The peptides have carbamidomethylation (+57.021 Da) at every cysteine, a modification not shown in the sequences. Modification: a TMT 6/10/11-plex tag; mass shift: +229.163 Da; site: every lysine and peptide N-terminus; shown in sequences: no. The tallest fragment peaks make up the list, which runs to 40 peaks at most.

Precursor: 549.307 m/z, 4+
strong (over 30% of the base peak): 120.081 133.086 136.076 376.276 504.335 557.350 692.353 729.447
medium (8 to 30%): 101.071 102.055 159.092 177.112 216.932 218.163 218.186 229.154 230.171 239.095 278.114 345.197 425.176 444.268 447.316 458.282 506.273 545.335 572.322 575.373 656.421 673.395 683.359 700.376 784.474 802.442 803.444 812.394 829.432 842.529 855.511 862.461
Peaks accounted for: 101.071 (imm Q) | 102.055 (imm E) | 120.081 (imm F) | 136.076 (imm Y) | 230.171 (intact tag) | 278.114 (int YN) | 345.197 (b1) | 376.276 (y1) | 447.316 (y2) | 458.282 (b2) | 504.335 (y3) | 572.322 (b3) | 575.373 (y4) | 683.359 (b4-NH3) | 700.376 (b4) | 729.447 (y6) | 812.394 (b5-NH3) | 829.432 (b5) | 842.529 (y7)
Top hit: DINQEVYNFLAT[Dehydrated]AGAK
Posterior probability: 85%
Alternative assignments: another sequence or form (15%)
PTMs: dehydration on T12
Molecular formula: C94[13C]8H158N22[15N]2O29
Intensity explained: 61%
Bond coverage: 11 of 15
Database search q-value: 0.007
From protein: Aconitate hydratase, mitochondrial (Aco2, Q9ER34)
Location: 145-160
Measured neutral mass: 2193.199 Da
Order not shown by the fragments: V6-F9, A11-T12

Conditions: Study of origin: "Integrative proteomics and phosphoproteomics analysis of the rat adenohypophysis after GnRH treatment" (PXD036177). The specimen is from Rattus norvegicus. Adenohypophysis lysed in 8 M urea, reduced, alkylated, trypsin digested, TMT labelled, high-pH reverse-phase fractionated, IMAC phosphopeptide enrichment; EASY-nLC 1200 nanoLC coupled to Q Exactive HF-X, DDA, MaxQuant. The sample: material: adenohypophysis; multiplexed conditions: negative control and GnRH (gonadorelin) treated. Protein digestion was performed with trypsin. MS/MS fragmentation: HCD.